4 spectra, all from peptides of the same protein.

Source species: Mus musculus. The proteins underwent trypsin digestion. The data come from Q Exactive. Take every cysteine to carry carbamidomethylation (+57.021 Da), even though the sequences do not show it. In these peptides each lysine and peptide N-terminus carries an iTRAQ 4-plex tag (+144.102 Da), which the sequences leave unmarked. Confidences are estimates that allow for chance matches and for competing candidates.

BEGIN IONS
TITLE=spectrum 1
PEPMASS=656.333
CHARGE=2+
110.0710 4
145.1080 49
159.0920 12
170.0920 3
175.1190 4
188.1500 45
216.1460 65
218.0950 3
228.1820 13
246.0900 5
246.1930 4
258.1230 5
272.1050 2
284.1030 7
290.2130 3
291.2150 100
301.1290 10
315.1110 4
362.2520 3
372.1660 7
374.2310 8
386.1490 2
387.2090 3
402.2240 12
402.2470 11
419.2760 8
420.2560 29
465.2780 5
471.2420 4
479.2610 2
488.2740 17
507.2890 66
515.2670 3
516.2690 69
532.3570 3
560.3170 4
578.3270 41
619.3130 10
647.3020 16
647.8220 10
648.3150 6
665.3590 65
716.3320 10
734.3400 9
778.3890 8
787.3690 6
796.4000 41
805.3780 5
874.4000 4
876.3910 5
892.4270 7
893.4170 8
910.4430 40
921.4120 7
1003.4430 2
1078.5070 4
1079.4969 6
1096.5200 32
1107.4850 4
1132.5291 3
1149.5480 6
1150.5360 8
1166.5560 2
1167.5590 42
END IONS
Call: AWNMSASEK (prob. 99%)
Fragment matches: cleaved tag (145.1080) | imm(W) (159.0920) | a1 (188.1500) | b1 (216.1460) | internal-NM-28 (218.0950) | internal-NM (246.0900) | y1 (291.2150) | internal-WN (301.1290) | a2 (374.2310) | b2 (402.2240) | y2-18 (402.2470) | y2 (420.2560) | a3 (488.2740) | y3 (507.2890) | b3 (516.2690) | y4-18 (560.3170) | y4 (578.3270) | precursor-17^2 (647.8220) | y5 (665.3590) | b5-18 (716.3320) | b5 (734.3400) | y6-18 (778.3890) | b6-18 (787.3690) | y6 (796.4000) | b6 (805.3780) | b7-18 (874.4000) | y7-17 (893.4170) | y7 (910.4430) | b8-18 (1003.4430) | y8-18 (1078.5070) | y8-17 (1079.4969) | y8 (1096.5200)

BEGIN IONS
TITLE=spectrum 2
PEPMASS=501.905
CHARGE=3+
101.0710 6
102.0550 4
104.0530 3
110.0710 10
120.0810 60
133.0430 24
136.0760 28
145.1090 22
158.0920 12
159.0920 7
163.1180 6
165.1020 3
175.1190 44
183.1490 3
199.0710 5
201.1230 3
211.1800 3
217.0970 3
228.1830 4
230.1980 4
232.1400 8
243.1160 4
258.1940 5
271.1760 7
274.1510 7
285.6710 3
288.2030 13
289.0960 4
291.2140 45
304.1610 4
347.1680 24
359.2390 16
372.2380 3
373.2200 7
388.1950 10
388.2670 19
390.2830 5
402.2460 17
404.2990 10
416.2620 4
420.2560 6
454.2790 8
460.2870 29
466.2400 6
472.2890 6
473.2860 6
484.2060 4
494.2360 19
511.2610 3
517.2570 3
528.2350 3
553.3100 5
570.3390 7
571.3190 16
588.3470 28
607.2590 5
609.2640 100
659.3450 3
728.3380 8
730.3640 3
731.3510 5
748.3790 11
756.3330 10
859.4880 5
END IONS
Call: SDFDFCQTAIR (prob. 99%)
Fragment matches: imm(Q) (101.0710) | imm(F) (120.0810) | imm(C(cam)) (133.0430) | cleaved tag (145.1090) | y1-17 (158.0920) | y1 (175.1190) | b1 (232.1400) | y2-17 (271.1760) | y5-18^2 (285.6710) | y2 (288.2030) | internal-CQ (289.0960) | b2 (347.1680) | y3 (359.2390) | y4 (460.2870) | a3 (466.2400) | b3 (494.2360) | y5-18 (570.3390) | y5-17 (571.3190) | y5 (588.3470) | b4 (609.2640) | a5 (728.3380) | y6-18 (730.3640) | y6-17 (731.3510) | y6 (748.3790) | b5 (756.3330)

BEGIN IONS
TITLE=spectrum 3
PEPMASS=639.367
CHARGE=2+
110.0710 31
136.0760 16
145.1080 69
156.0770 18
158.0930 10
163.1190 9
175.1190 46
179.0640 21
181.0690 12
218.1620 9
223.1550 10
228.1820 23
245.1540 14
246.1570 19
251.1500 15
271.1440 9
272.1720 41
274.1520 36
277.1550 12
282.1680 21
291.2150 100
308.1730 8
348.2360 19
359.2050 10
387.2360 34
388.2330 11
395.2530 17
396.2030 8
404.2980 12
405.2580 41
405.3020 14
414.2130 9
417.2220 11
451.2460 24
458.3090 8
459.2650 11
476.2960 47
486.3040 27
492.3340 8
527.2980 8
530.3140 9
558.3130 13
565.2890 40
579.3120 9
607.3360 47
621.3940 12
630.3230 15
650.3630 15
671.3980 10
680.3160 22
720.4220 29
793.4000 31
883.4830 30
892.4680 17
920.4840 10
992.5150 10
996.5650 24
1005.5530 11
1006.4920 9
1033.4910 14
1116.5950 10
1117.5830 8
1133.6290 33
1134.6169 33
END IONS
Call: HLYLMANK (prob. 99%)
Fragment matches: imm(H) (110.0710) | imm(Y) (136.0760) | cleaved tag (145.1080) | b1 (282.1680) | y1 (291.2150) | y2-17 (388.2330) | b2 (395.2530) | y2 (405.2580) | y3-17 (459.2650) | y3 (476.2960) | b3 (558.3130) | y4 (607.3360) | b4 (671.3980) | y5 (720.4220) | y6 (883.4830) | y7 (996.5650)

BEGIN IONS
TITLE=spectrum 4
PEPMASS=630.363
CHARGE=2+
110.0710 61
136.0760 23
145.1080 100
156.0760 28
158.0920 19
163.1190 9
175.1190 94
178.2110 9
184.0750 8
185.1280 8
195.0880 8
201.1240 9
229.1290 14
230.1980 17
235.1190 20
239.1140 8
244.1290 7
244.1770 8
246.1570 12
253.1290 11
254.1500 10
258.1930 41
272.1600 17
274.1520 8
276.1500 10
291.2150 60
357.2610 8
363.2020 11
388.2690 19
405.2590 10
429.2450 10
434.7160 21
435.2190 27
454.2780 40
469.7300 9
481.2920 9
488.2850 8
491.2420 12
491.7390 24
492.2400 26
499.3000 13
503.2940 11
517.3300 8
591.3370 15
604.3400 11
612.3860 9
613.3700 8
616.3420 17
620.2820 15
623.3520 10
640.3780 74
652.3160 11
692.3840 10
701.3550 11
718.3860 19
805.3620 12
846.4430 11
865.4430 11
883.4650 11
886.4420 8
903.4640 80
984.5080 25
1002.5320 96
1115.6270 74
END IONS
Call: IVGQNTGASLR (prob. 99%)
Fragment matches: cleaved tag (145.1080) | y1-17 (158.0920) | y1 (175.1190) | a1 (230.1980) | internal-ASL-18 (254.1500) | b1 (258.1930) | internal-ASL (272.1600) | b2 (357.2610) | y4-17 (429.2450) | y5 (503.2940) | y6 (604.3400) | y7-17 (701.3550) | y7 (718.3860) | y8 (846.4430) | y9-17 (886.4420) | y9 (903.4640) | y10 (1002.5320)

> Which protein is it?
Threonine synthase-like 1 (Thnsl1, Q8BH55).

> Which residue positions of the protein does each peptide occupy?
AWNMSASEK (94-102), IVGQNTGASLR (173-183), SDFDFCQTAIR (435-445), HLYLMANK (575-582).

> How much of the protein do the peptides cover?
39 of its 747 residues (5%).